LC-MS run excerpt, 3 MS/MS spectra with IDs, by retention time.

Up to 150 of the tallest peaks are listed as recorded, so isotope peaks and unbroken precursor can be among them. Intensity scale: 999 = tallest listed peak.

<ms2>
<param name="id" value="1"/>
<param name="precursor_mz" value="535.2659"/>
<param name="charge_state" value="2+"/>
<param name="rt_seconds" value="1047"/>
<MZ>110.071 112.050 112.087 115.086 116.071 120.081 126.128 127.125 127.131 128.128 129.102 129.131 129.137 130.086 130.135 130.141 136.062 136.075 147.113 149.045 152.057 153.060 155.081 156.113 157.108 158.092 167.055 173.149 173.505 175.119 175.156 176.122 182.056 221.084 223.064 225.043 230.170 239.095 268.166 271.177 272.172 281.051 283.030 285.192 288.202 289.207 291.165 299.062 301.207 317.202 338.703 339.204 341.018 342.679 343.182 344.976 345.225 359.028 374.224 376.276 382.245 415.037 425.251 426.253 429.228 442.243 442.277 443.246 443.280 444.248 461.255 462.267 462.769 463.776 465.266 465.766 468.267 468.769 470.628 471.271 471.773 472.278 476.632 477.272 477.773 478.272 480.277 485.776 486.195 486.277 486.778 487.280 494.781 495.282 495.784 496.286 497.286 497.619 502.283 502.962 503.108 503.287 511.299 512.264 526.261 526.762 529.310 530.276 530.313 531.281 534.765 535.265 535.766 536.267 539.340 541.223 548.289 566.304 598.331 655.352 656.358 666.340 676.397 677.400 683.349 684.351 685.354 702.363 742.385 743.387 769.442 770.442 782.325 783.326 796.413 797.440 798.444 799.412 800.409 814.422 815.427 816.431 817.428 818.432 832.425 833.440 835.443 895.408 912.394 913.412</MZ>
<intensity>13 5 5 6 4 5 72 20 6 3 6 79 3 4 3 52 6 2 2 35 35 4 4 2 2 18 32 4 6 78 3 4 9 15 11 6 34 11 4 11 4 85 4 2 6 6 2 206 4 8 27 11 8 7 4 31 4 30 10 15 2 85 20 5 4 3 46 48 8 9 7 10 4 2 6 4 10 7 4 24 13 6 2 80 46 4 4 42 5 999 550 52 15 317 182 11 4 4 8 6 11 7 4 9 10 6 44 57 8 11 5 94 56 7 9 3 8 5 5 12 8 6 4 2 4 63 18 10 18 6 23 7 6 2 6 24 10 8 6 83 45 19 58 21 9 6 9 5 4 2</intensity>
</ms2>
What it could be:
  (tmt)-SGS(ph)SPGLR | 95%
Calculated monoisotopic mass: 1068.5168 Da | Cleavages seen: 7 of 7 | Residues whose order the peaks leave open: none
Peaks accounted for:
mz,ion
175.119,y1 +R
288.202,y2 +L
345.225,y3 +G
442.277,y4 +P
529.310,y5 +S
317.202,b1 +(tmt)-S
374.224,b2 +G
541.223,b3 +S(ph)
782.325,b6 +SPG
895.408,b7 +L
157.108,y1-H2O
158.092,y1-NH3
271.177,y2-NH3
425.251,y4-NH3
511.299,y5-H2O
598.331,y6-H3PO4
655.352,y7-H3PO4
443.246,b3-H3PO4
530.276,b4-H3PO4
684.351,b6-H3PO4
797.440,b7-H3PO4
486.277,prec-H3PO4 2+
526.261,prec-H2O 2+
535.265,prec 2+
155.081,internal PG
268.166,internal PGL
112.087,R-NH3 immonium
230.170,intact tag
126.128,reporter
127.125,reporter
127.131,reporter
128.128,reporter
129.131,reporter
129.137,reporter
130.135,reporter
130.141,reporter
176.122,y1 isotope
426.253,y4-NH3 isotope
443.280,y4 isotope
444.248,b3-H3PO4 isotope
486.778,prec-H3PO4 2+ isotope
487.280,prec-H3PO4 2+ 2nd isotope
526.762,prec-H2O 2+ isotope
530.313,y5 isotope
531.281,b4-H3PO4 isotope
535.766,prec 2+ isotope
536.267,prec 2+ 2nd isotope
656.358,y7-H3PO4 isotope
685.354,b6-H3PO4 isotope
783.326,b6 isotope
798.444,b7-H3PO4 isotope

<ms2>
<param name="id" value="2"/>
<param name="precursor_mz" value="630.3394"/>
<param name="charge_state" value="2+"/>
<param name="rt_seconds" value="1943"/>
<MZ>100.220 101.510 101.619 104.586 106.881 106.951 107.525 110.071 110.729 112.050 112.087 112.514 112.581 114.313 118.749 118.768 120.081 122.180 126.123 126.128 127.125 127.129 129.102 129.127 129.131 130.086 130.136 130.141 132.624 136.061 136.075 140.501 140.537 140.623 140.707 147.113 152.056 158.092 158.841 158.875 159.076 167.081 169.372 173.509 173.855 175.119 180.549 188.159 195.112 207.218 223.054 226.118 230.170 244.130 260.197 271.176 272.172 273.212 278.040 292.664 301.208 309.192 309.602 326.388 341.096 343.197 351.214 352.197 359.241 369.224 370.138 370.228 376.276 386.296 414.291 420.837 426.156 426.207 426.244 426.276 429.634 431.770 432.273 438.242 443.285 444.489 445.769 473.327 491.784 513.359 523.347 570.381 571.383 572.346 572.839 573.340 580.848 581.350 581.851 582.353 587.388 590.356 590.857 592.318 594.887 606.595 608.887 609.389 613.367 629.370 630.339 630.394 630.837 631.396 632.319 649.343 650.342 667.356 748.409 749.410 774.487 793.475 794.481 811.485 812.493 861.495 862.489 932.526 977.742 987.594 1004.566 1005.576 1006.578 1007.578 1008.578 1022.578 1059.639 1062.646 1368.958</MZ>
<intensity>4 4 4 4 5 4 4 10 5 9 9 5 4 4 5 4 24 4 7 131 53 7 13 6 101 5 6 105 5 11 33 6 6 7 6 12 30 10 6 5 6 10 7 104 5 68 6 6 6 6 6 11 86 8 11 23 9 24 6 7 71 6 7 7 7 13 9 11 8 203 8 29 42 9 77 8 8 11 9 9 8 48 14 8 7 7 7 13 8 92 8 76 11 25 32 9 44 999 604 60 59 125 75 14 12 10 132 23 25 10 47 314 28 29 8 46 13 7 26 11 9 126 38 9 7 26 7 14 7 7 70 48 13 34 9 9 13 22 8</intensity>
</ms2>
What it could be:
  (tmt)-ALVGPGS(ph)PPR | 99%
Calculated monoisotopic mass: 1258.6638 Da | Cleavages seen: 7 of 9 | Residues whose order the peaks leave open: P5-S7
Peaks accounted for:
mz,ion
175.119,y1 +R
272.172,y2 +P
369.224,y3 +P
301.208,b1 +(tmt)-A
414.291,b2 +L
513.359,b3 +V
570.381,b4 +G
158.092,y1-NH3
351.214,y3-H2O
352.197,y3-NH3
438.242,y4-H3PO4
592.318,y6-H3PO4
649.343,y7-H3PO4
748.409,y8-H3PO4
861.495,y9-H3PO4
793.475,b7-H3PO4
273.212,a1
386.296,a2
581.350,prec-H3PO4 2+
630.339,prec 2+
195.112,internal PP
112.087,R-NH3 immonium
230.170,intact tag
126.123,reporter
126.128,reporter
127.125,reporter
127.129,reporter
129.127,reporter
129.131,reporter
130.136,reporter
130.141,reporter
370.228,y3 isotope
571.383,b4 isotope
581.851,prec-H3PO4 2+ isotope
582.353,prec-H3PO4 2+ 2nd isotope
630.837,prec 2+ isotope
650.342,y7-H3PO4 isotope
749.410,y8-H3PO4 isotope
794.481,b7-H3PO4 isotope

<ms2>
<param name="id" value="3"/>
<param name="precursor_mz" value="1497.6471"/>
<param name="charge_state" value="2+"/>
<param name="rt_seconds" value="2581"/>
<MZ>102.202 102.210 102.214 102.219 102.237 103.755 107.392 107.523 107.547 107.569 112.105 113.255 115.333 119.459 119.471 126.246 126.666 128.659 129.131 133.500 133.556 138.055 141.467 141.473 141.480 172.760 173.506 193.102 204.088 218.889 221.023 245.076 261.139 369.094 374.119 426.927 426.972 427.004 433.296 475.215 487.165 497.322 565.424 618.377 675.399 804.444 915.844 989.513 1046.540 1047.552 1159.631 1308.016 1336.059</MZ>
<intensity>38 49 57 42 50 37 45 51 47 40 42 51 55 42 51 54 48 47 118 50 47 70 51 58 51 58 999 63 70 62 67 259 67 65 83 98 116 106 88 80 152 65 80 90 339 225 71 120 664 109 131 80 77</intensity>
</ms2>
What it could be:
  (ac)-ADEEEDPTFEEENEEIGGGAEGGQGK(tmt) | 90%
Calculated monoisotopic mass: 2993.2737 Da | Cleavages seen: 8 of 25 | Residues whose order the peaks leave open: A1-E4, E5-E15, G18-A20, G23-Q24, G25-K26
Peaks accounted for:
mz,ion
433.296,y2 +GK(tmt)
618.377,y4 +GQ
675.399,y5 +G
804.444,y6 +E
989.513,y9 +GGA
1046.540,y10 +G
1159.631,y11 +I
487.165,b4
374.119,internal DEE
475.215,internal PTFE
129.131,reporter
1047.552,y10 isotope

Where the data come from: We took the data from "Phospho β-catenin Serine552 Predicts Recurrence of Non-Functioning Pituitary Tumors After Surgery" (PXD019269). The sample under study is from Homo sapiens. Protein digestion was performed with trypsin. Acquired on LTQ Orbitrap with HCD.